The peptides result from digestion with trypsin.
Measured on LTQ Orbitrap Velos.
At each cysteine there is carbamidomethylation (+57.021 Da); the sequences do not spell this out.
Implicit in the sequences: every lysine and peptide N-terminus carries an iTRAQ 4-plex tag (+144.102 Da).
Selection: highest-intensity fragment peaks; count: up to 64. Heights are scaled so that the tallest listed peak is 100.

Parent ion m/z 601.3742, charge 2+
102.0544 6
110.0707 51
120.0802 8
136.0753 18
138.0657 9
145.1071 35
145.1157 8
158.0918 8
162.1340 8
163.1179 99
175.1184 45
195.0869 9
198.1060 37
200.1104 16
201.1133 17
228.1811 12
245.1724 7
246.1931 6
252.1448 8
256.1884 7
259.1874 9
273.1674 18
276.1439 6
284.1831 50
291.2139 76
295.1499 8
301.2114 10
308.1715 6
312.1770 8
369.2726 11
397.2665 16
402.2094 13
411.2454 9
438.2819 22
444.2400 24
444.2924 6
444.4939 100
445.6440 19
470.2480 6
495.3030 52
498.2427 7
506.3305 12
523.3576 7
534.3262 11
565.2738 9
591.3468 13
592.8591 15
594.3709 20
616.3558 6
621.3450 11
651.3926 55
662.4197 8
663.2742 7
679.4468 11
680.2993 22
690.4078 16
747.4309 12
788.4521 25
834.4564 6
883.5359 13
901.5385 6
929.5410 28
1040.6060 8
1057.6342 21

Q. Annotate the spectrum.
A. imm(H) 110.0707, imm(F) 120.0802, whole tag 145.1071, y1 291.2139, b1 301.2114, int. IHG 308.1715, b2-NH3 397.2665, y2 438.2819, y3 495.3030, a3 523.3576, b3-NH3 534.3262, b4-NH3 591.3468, prec-NH3²⁺ 592.8591, y4 594.3709, y5 651.3926, b5-NH3 690.4078, b6-NH3 747.4309, y6 788.4521, y7 901.5385

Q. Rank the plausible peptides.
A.
  RIHGVGFK (secure)

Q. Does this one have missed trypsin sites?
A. 1 skipped, after R1.